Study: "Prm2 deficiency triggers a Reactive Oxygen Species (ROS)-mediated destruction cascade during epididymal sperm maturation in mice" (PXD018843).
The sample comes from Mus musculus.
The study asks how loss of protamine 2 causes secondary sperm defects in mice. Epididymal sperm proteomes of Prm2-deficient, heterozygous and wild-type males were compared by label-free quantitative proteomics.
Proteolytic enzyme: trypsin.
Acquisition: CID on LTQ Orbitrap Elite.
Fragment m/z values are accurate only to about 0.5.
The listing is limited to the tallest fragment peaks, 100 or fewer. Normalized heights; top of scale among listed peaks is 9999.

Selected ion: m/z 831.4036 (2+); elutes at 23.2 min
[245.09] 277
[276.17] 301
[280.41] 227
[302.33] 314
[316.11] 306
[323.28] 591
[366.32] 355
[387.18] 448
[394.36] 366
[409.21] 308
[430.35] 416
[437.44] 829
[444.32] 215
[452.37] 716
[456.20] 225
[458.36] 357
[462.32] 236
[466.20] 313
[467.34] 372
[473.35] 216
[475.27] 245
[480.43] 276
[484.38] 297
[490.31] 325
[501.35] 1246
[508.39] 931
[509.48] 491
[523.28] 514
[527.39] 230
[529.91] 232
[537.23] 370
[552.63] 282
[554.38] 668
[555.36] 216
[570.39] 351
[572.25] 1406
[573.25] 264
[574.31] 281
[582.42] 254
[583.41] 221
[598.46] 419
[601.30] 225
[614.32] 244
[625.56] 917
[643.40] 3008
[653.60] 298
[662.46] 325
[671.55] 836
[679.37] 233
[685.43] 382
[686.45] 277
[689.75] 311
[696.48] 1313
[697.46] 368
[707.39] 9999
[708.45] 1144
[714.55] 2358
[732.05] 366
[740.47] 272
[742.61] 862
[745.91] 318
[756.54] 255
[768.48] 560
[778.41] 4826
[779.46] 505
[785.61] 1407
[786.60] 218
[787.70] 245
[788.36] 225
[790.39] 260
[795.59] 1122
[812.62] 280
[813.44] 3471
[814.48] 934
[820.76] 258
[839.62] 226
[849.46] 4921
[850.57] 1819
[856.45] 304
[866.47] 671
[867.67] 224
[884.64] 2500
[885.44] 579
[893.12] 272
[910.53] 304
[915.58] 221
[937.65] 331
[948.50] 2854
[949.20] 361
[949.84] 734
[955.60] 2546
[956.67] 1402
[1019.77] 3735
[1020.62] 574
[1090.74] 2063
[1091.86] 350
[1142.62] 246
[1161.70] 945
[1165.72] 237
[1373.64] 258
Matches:
  AAGGPM(ox)AAAVAAPSAGM(ox)TK	0.99
Chemical formula: C68H116N20O24S2 | Calculated monoisotopic mass: 1660.7913 Da | Precursor error: +0.8 ppm | Intensity explained: 71% | Bonds covered: 9 of 18 | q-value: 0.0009 | Protein match: Golgi-associated RAB2B interactor protein 3 (Garin3, Q5STT6) | Species: Mus musculus | Observed mass: 1660.793 Da | Order taken from the database: A1-M6, P13-S14, G16-K19
What each peak is: 452.37 = y4+; 523.28 = y5+; 707.39 = y7+; 778.41 = y8+; 849.46 = y9+; 948.50 = y10+; 1019.77 = y11+; 1090.74 = y12+; 1161.70 = y13+; 501.35 = b6+; 572.25 = b7+; 643.40 = b8+; 714.55 = b9+; 813.44 = b10+; 884.64 = b11+; 955.60 = b12+; 554.38 = b7-H2O+; 625.56 = b8-H2O+; 696.48 = b9-H2O+; 795.59 = b10-H2O+; 866.47 = b11-H2O+; 937.65 = b12-H2O+; 473.35 = a6+; 555.36 = b7-H2O+ isotope; 573.25 = b7+ isotope; 697.46 = b9-H2O+ isotope; 708.45 = y7+ isotope; 779.46 = y8+ isotope; 814.48 = b10+ isotope; 850.57 = y9+ isotope; 956.67 = b12+ isotope; 1020.62 = y11+ isotope; 1091.86 = y12+ isotope